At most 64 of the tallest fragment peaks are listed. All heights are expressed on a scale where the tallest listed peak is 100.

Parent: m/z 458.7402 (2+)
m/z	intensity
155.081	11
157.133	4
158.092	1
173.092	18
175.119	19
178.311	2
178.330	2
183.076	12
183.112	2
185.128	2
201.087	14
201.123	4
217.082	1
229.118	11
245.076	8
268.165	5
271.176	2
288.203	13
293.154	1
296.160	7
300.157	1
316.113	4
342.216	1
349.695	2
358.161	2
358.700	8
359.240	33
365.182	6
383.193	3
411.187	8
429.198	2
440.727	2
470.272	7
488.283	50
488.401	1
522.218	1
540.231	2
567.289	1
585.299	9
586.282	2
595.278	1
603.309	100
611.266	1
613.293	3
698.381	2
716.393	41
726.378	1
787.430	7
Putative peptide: EALDEAIR
Confidence: 0.99
Monoisotopic mass: 915.4662 Da
Precursor mass error: -0.3 ppm
Explained intensity: 91%
Cleavages seen: 7 of 7
Neutral mass: 915.466 Da
Stretches of unproven order: none
Peak identities: int. AL-CO (157.133), y1-NH3 (158.092), a2 (173.092), y1 (175.119), b2-H2O (183.076), int. AL (185.128), b2 (201.087), int. LD-CO (201.123), int. DE-CO (217.082), int. LD (229.118), int. DE (245.076), y2-NH3 (271.176), y2 (288.203), y5-H2O^2 (293.154), b3-H2O (296.160), int. ALD (300.157), int. DEA (316.113), y3-NH3 (342.216), y6-H2O^2 (349.695), int. LDE (358.161), y6^2 (358.700), y3 (359.240), b4-H2O (411.187), b4 (429.198), y4-H2O (470.272), y4 (488.283), b5-H2O (540.231), y5-H2O (585.299), y5-NH3 (586.282), y5 (603.309), b6-H2O (611.266), y6-H2O (698.381), y6 (716.393), y7 (787.430)

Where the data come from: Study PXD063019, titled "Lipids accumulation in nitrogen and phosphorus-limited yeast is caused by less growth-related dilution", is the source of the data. Organisms in this study: Yarrowia lipolytica and Rhodotorula toruloides. Digest: trypsin. How were the ions fragmented? By HCD.